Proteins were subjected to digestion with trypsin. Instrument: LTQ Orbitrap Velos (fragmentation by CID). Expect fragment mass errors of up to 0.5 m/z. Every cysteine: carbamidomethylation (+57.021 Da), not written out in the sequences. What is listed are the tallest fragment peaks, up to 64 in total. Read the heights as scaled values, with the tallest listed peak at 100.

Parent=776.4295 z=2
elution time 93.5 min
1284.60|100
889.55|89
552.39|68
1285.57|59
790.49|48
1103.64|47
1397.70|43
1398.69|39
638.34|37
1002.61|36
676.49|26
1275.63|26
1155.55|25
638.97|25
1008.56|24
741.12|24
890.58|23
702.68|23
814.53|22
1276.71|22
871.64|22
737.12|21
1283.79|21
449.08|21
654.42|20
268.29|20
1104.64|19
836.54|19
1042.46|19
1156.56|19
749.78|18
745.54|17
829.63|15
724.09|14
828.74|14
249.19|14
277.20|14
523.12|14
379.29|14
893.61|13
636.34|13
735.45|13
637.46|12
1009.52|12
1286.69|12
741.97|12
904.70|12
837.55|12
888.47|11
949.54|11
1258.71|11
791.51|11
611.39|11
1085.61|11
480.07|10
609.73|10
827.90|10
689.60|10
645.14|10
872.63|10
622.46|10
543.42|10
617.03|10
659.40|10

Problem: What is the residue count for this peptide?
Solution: The peptide has 13 residues.

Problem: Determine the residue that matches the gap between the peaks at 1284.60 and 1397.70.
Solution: The distance between the peaks is 113.10, which fits the residue mass of leucine or isoleucine (L/I), 113.08.

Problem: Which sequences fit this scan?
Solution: FEGDTLVNR[Label:13C(6)15N(4)]IELK[Label:13C(6)15N(2)] (secure, 99%)

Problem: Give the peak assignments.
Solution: 249.19 [a2], 268.29 [y2], 277.20 [b2], 449.08 [b4], 552.39 [y9++], 638.34 [y11++], 659.40 [y5-NH3], 676.49 [y5], 790.49 [y6], 791.51 [y6 M+1], 889.55 [y7], 890.58 [y7 M+1], 1002.61 [y8], 1042.46 [b9], 1085.61 [y9-H2O], 1103.64 [y9], 1104.64 [y9 M+1], 1155.55 [b10], 1156.56 [b10 M+1], 1258.71 [y11-NH3], 1275.63 [y11], 1276.71 [y11 M+1], 1284.60 [b11], 1285.57 [b11 M+1], 1397.70 [b12], 1398.69 [b12 M+1]

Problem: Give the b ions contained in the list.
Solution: b2, b4, b9, b10, b11 and b12.

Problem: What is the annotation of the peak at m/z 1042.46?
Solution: What appears at m/z 1042.46 is b9, namely the first 9 residues (FEGDTLVNR), charge 1+.

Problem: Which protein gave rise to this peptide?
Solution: Green fluorescent protein (GFP, P42212, Aequorea victoria), residues 114 to 126.

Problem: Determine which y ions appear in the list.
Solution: y2, y5, y6, y7, y8, y9 and y11.